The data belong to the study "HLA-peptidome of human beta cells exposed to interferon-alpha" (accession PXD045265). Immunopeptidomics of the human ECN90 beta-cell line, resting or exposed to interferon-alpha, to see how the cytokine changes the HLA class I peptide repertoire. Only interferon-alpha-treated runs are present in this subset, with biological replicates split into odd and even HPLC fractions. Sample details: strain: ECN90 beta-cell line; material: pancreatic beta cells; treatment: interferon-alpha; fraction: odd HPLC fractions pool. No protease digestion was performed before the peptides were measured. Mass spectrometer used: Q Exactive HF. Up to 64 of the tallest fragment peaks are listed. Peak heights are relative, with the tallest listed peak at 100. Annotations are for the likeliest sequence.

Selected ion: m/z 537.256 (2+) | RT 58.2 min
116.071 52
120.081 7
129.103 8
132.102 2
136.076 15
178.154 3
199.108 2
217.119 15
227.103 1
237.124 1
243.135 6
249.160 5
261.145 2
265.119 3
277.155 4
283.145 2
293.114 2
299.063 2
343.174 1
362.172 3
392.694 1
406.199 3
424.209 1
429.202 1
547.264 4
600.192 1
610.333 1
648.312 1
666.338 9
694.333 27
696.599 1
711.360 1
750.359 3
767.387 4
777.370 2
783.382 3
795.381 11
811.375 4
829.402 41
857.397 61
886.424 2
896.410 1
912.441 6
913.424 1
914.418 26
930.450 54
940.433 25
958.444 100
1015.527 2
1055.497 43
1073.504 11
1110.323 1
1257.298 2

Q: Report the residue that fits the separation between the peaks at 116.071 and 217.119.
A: A residue mass of 101.048, that of threonine (T), matches the observed gap of 101.048.

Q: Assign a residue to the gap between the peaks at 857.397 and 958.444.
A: Gap 101.047: threonine (T), residue mass 101.048.

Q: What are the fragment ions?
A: y1 +P at 116.071, y2 +T at 217.119, b3 +GER at 343.174, b5 +GF at 547.264, b6 +F at 694.333, b7 +Y at 857.397, b7++ at 429.202, b8 +T at 958.444, y2-H2O at 199.108, y3-H2O at 362.172, b8-H2O at 940.433, a6 at 666.338, a7 at 829.402, a8 at 930.450, prec at 1073.504, internal YT-CO at 237.124, internal YT at 265.119, imm(F) at 120.081, imm(Y) at 136.076

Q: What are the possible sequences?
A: GERGFFYTP
Match confidence: 99%

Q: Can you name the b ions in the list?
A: b3, b5, b6, b7 and b8.